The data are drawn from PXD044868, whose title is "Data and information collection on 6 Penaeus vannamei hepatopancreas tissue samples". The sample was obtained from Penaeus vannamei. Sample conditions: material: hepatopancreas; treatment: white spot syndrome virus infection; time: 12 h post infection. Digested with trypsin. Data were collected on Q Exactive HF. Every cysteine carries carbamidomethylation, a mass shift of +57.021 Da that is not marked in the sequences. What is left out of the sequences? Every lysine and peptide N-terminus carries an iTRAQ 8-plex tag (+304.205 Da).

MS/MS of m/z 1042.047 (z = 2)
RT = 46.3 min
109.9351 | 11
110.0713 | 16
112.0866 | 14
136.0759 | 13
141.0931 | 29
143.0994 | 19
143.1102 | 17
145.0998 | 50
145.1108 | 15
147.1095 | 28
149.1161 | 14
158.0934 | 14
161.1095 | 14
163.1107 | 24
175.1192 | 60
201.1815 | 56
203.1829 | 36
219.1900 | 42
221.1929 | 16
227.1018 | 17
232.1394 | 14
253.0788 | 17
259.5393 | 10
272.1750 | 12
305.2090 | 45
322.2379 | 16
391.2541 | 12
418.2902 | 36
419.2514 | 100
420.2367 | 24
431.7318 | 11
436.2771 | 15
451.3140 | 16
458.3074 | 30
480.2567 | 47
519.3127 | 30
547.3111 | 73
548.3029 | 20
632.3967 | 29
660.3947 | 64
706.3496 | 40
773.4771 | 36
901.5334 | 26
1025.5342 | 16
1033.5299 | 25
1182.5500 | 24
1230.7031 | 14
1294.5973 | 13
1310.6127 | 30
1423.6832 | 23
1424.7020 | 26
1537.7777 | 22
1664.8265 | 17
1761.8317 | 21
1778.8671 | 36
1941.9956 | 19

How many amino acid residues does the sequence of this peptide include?
It contains 15 residues.

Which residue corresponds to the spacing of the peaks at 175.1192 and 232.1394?
The difference is 57.0202, which corresponds to glycine (G), residue mass 57.0215.

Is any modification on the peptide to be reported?
No, none to report.

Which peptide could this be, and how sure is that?
NQLLQTNNFPEFTGR (almost certain)

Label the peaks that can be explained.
[(175.12, "y1"), (232.14, "y2"), (480.26, "y4"), (706.35, "y6"), (1182.55, "y10"), (1310.61, "y11"), (1423.68, "y12"), (1664.83, "y14"), (419.25, "b1"), (547.31, "b2"), (660.39, "b3"), (773.48, "b4"), (901.53, "b5"), (158.09, "y1-NH3"), (391.25, "a1"), (519.31, "a2"), (632.40, "a3"), (1033.53, "parent-NH3++"), (227.10, "internal PE"), (112.09, "imm. R-NH3"), (305.21, "intact tag")]

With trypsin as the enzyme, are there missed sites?
No, none.

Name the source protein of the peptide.
glutamate synthase (NADH) (C7M84_023714, A0A423U330), residues 1479 to 1493.

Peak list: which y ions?
y1, y2, y4, y6, y10, y11, y12 and y14.